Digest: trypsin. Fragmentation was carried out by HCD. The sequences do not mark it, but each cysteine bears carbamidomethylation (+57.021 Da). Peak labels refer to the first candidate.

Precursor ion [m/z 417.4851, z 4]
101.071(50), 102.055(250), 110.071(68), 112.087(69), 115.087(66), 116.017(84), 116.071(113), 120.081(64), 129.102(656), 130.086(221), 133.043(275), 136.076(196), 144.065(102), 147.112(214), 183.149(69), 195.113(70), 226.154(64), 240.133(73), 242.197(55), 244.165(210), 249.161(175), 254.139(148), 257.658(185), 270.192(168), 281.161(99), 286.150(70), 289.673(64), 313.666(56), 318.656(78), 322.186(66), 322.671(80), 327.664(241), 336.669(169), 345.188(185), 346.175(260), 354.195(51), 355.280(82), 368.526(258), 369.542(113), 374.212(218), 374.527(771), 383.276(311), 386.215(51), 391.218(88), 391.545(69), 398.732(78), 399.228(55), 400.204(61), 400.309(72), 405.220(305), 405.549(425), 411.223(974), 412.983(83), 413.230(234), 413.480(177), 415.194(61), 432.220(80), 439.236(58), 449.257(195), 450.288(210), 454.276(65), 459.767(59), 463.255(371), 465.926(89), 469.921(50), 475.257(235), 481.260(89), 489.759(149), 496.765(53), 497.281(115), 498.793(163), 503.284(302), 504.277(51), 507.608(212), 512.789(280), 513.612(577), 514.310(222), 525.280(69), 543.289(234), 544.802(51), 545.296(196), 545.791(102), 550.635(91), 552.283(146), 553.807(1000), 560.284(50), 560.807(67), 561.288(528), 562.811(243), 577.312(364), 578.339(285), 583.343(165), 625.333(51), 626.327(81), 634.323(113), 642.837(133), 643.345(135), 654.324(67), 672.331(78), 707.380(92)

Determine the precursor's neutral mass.
That works out to 1665.911 Da: (m/z − 1.00728) × 4.

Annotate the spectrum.
m/z 147.112: y1
m/z 244.165: y2
m/z 514.310: y4
m/z 257.658: y4 2+
m/z 643.345: y5
m/z 562.811: y9 2+
m/z 504.277: y12 3+
m/z 270.192: b2
m/z 383.276: b3
m/z 398.732: b6 2+
m/z 463.255: b7 2+
m/z 512.789: b8 2+
m/z 577.312: b9 2+
m/z 475.257: b11 3+
m/z 507.608: b12 3+
m/z 129.102: y1-H2O
m/z 130.086: y1-NH3
m/z 226.154: y2-H2O
m/z 497.281: y4-NH3
m/z 626.327: y5-NH3
m/z 313.666: y5-NH3 2+
m/z 553.807: y9-H2O 2+
m/z 242.197: a2
m/z 355.280: a3
m/z 412.983: parent-H2O 4+
m/z 413.230: parent-NH3 4+
m/z 102.055: Imm-E
m/z 112.087: Imm-R-NH3
m/z 133.043: Imm-C(cam)
m/z 413.480: parent-NH3 4+ 13C

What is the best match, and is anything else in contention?
RIICPREVENRPK (99%)

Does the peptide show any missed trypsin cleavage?
2 missed, following R1 and R6.

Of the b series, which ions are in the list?
b2, b3, b6, b7, b8, b9, b11 and b12.

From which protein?
Beta-chimaerin (CHN2, P52757), residues 42 to 54.

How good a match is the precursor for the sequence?
m/z (calc) = 417.4847; error = +1.0 ppm.